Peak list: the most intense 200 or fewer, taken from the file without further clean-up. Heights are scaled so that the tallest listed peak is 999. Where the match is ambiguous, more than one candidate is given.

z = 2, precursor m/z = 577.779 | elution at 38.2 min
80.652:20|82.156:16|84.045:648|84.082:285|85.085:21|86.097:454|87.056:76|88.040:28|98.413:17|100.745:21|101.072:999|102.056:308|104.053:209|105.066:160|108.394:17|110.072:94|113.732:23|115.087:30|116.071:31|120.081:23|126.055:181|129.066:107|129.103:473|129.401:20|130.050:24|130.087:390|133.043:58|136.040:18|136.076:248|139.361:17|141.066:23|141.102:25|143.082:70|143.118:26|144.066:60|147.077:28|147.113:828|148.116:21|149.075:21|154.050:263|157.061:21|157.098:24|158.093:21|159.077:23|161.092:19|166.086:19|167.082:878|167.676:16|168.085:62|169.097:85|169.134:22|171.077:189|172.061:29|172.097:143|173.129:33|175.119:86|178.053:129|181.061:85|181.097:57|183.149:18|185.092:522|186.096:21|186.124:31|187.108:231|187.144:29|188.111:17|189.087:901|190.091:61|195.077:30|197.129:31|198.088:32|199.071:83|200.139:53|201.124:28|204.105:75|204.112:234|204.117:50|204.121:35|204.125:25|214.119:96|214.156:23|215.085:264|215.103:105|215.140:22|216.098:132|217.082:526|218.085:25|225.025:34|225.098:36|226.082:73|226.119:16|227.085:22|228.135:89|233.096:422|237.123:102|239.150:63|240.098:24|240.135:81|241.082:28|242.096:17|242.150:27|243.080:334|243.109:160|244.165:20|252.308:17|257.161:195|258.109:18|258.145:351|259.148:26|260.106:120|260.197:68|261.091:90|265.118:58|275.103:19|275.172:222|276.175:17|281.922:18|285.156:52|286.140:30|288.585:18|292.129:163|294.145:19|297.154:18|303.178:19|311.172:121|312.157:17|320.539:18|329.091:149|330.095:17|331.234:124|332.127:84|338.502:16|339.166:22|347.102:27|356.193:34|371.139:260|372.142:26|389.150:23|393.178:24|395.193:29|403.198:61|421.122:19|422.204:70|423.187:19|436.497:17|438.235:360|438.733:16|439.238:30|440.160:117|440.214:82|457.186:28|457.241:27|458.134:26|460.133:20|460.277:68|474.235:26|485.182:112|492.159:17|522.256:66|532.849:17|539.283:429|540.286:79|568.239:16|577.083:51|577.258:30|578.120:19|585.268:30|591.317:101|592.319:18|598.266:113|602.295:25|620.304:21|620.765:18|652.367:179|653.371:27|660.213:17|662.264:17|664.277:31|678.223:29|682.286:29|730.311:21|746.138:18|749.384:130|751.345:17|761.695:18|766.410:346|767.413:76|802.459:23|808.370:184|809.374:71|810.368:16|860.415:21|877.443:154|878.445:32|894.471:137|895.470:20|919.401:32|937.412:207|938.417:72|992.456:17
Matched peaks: 147.11 (y1+ +K) | 275.17 (y2+ +Q) | 438.24 (y3+ +Y) | 539.28 (y4+ +T) | 652.37 (y5+ +L) | 766.41 (y6+ +N) | 894.47 (y7+ +Q) | 261.09 (b2+ +EM) | 389.15 (b3+ +Q) | 129.10 (y1-H2O+) | 130.09 (y1-NH3+) | 257.16 (y2-H2O+) | 258.15 (y2-NH3+) | 522.26 (y4-NH3+) | 749.38 (y6-NH3+) | 877.44 (y7-NH3+) | 243.08 (b2-H2O+) | 371.14 (b3-H2O+) | 485.18 (b4-H2O+) | 598.27 (b5-H2O+) | 102.06 (a1+) | 233.10 (a2+) | 356.19 (internal QNL) | 393.18 (internal TYQ) | 457.24 (internal QNLT) | 84.05 (E-H2O immonium) | 84.08 (K-NH3 immonium) | 86.10 (L/I immonium) | 87.06 (N immonium) | 101.07 (Q immonium) | 104.05 (M immonium) | 136.08 (Y immonium) | 85.09 (K-NH3 immonium iso1) | 148.12 (y1+ iso1) | 259.15 (y2-NH3+ iso1) | 276.18 (y2+ iso1) | 372.14 (b3-H2O+ iso1) | 439.24 (y3+ iso1) | 540.29 (y4+ iso1) | 653.37 (y5+ iso1) | 767.41 (y6+ iso1) | 878.45 (y7-NH3+ iso1) | 895.47 (y7+ iso1)
Best candidate: EMQNLTYQK
Chance of being right: 99%
Formula: C49H79N13O17S
Calculated monoisotopic mass: 1153.5438 Da
Share of listed intensity explained: 46%
Backbone bonds with an ion: 7 of 8
Residues whose order the peaks leave open: E1-M2

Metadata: The digestion used trypsin. These spectra were measured on Q Exactive.